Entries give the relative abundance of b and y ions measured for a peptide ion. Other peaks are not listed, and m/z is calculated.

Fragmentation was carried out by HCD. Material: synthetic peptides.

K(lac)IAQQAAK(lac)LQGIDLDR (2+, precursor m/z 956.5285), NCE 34
175.119 : 98 y1+
290.146 : 10 y2+
314.207 : 73 b2+
385.245 : 61 b3+
403.230 : 67 y3+
513.303 : 21 b4+
518.257 : 43 y4+
631.341 : 9 y5+
641.362 : 9 b5+
688.362 : 72 y6+
712.399 : 15 b6+
783.436 : 10 b7+
816.421 : 41 y7+
929.505 : 83 y8+
983.552 : 8 b8+
1129.621 : 66 y9+
1200.658 : 80 y10+
1271.695 : 100 y11+
1399.754 : 52 y12+
1527.812 : 27 y13+
1598.850 : 84 y14+

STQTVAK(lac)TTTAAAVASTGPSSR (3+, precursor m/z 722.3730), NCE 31
175.119 : 25 y1+
189.087 : 6 b2+
223.622 : 2 y4++
252.132 : 1 y5++
262.151 : 4 y2+
317.146 : 8 b3+
346.172 : 1 y7++
394.711 : 1 b7++
418.193 : 14 b4+
446.236 : 45 y4+
466.743 : 3 y10++
502.262 : 1 y11++
503.257 : 72 y5+
517.262 : 24 b5+
537.781 : 5 y12++
546.283 : 6 b10++
581.801 : 4 b11++
588.299 : 14 b6+
588.304 : 14 y13++
604.305 : 40 y6+
617.320 : 16 b12++
638.828 : 1 y14++
652.838 : 3 b13++
691.337 : 100 y7+
702.372 : 8 b14++
737.891 : 1 b15++
762.374 : 83 y8+
788.415 : 17 b7+
789.410 : 2 y16++
860.442 : 1 b18++
861.442 : 35 y9+
874.463 : 1 y18++
889.463 : 4 b8+
932.480 : 18 y10+
990.510 : 1 b9+
1003.517 : 12 y11+
1039.540 : 1 y21++
1074.554 : 3 y12+
1304.669 : 1 b13+

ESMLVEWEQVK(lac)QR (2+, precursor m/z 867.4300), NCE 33
175.119 : 100 y1+
217.082 : 15 b2+
348.122 : 31 b3+
461.206 : 10 b4+
503.294 : 21 y3+
602.362 : 14 y4+
637.330 : 10 y9++
730.421 : 18 y5+
859.463 : 22 y6+
1045.542 : 23 y7+
1174.585 : 39 y8+
1273.654 : 21 y9+

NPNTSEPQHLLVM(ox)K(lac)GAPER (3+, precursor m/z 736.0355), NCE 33
175.119 : 73 y1+
212.103 : 100 b2+
326.146 : 19 b3+
401.214 : 31 y3+
427.194 : 14 b4+
472.251 : 31 y4+
529.273 : 19 y5+
729.389 : 16 y6+

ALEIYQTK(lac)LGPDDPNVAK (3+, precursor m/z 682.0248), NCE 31
147.113 : 22 y1+
185.128 : 91 b2+
218.150 : 21 y2+
314.171 : 59 b3+
317.218 : 6 y3+
427.255 : 26 b4+
428.214 : 33 y8++
431.261 : 5 y4+
456.725 : 11 y9++
528.314 : 100 y5+
590.318 : 12 b5+
595.327 : 1 b10++
643.341 : 21 y6+
718.377 : 8 b6+
758.368 : 23 y7+
809.410 : 3 y14++
819.425 : 6 b7+
855.421 : 49 y8+
912.442 : 81 y9+
930.473 : 5 y16++
949.481 : 4 b17++
1019.541 : 6 b8+
1025.526 : 41 y10+
1225.642 : 6 y11+
1326.690 : 4 y12+
1401.726 : 1 b12+

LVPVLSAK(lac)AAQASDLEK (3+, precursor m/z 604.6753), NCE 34
147.113 : 18 y1+
213.160 : 37 b2+
276.155 : 16 y2+
310.213 : 39 b3+
389.239 : 20 y3+
395.701 : 3 y7++
409.281 : 2 b4+
504.266 : 13 y4+
522.365 : 2 b5+
566.796 : 2 y10++
591.298 : 51 y5+
662.336 : 100 y6+
790.394 : 54 y7+
800.433 : 5 y15++
861.431 : 66 y8+
880.550 : 2 b8+
932.468 : 65 y9+
1132.584 : 19 y10+
1203.622 : 13 y11+
1290.654 : 26 y12+
1403.738 : 20 y13+
1502.806 : 3 y14+

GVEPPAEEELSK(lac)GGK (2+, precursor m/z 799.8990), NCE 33
147.113 : 4 y1+
157.097 : 10 b2+
204.134 : 2 y2+
261.156 : 8 y3+
286.140 : 2 b3+
461.272 : 4 y4+
548.304 : 5 y5+
551.282 : 2 b6+
560.280 : 12 y10++
608.806 : 11 y11++
657.333 : 100 y12++
661.388 : 4 y6+
771.388 : 9 y14++
790.430 : 4 y7+
919.473 : 7 y8+
1048.516 : 11 y9+
1119.553 : 7 y10+
1216.606 : 21 y11+
1313.658 : 16 y12+

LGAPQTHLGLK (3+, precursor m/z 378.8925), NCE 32
147.113 : 11 y1+
171.113 : 23 b2+
215.655 : 1 y4++
242.150 : 4 b3+
260.197 : 1 y2+
284.184 : 1 y5++
317.218 : 7 y3+
334.708 : 1 y6++
339.203 : 1 b4+
353.188 : 1 b7++
398.737 : 2 y7++
430.302 : 8 y4+
447.264 : 100 y8++
467.261 : 1 b5+
482.782 : 6 y9++
511.293 : 8 y10++
567.361 : 6 y5+
668.409 : 18 y6+
705.368 : 1 b7+
796.468 : 10 y7+
818.452 : 1 b8+
875.473 : 1 b9+
893.520 : 11 y8+

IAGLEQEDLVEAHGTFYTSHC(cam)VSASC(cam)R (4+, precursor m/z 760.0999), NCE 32
175.119 : 100 y1+
185.128 : 31 b2+
242.150 : 76 b3+
247.113 : 9 y4++
335.150 : 3 y2+
355.234 : 8 b4+
422.182 : 2 y3+
488.708 : 46 y8++
492.212 : 5 y12+++
493.219 : 26 y4+
580.251 : 33 y5+
614.267 : 17 y16+++
657.281 : 6 y17+++
664.280 : 5 y11++
679.319 : 31 y6+
690.304 : 28 y18+++
741.378 : 8 b7+
766.341 : 4 y20+++
782.386 : 8 b15++
788.338 : 15 y13++
816.848 : 14 y14++
839.350 : 54 y7+
852.041 : 22 y22+++
856.405 : 10 b8+
885.378 : 31 y15++
895.055 : 78 y23+++
920.896 : 10 y16++
937.452 : 2 b17++
951.757 : 23 y25+++
976.409 : 3 y8+
985.418 : 26 y17++
1034.952 : 29 y18++
1063.441 : 11 y9+
1068.557 : 59 b10+
1091.494 : 31 y19++
1164.488 : 5 y10+
1213.529 : 22 y21++
1632.689 : 3 y14+

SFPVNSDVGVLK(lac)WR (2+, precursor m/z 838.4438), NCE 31
175.119 : 11 y1+
235.108 : 6 b2+
332.160 : 13 b3+
361.198 : 31 y2+
431.229 : 2 b4+
561.314 : 41 y3+
566.311 : 6 y9++
632.304 : 5 b6+
674.398 : 34 y4+
721.394 : 50 y12++
773.467 : 10 y5+
794.928 : 5 y13++
830.488 : 100 y6+
929.557 : 34 y7+
1044.584 : 23 y8+
1131.616 : 47 y9+
1245.659 : 92 y10+
1315.689 : 2 b12+
1344.727 : 7 y11+
1441.780 : 16 y12+
1501.769 : 3 b13+

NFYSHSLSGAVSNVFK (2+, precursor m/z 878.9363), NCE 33
147.113 : 90 y1+
262.119 : 84 b2+
294.181 : 96 y2+
393.250 : 29 y3+
425.182 : 42 b3+
507.293 : 17 y4+
532.743 : 33 b10++
594.325 : 60 y5+
623.333 : 18 y12++
625.794 : 16 b12++
748.381 : 15 y14++
821.452 : 23 y8+
908.484 : 56 y9+
1021.568 : 48 y10+
1064.480 : 58 b10+
1108.600 : 100 y11+
1163.548 : 21 b11+
1245.659 : 36 y12+
1332.691 : 45 y13+
1364.623 : 30 b13+

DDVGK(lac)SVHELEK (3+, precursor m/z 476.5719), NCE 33
147.113 : 82 y1+
231.061 : 70 b2+
276.155 : 17 y2+
328.174 : 9 y5++
330.130 : 3 b3+
377.708 : 4 y6++
387.187 : 6 b7++
389.239 : 23 y3+
421.224 : 15 y7++
518.282 : 24 y4+
521.282 : 29 y8++
549.793 : 99 y9++
599.327 : 22 y10++
655.341 : 57 y5+
754.409 : 26 y6+
841.441 : 100 y7+
1041.557 : 7 y8+
1098.579 : 19 y9+

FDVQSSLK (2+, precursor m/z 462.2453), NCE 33
147.113 : 33 y1+
260.197 : 14 y2+
263.103 : 55 b2+
331.198 : 2 y6++
347.229 : 20 y3+
362.171 : 4 b3+
434.261 : 61 y4+
562.320 : 40 y5+
661.388 : 89 y6+
776.415 : 100 y7+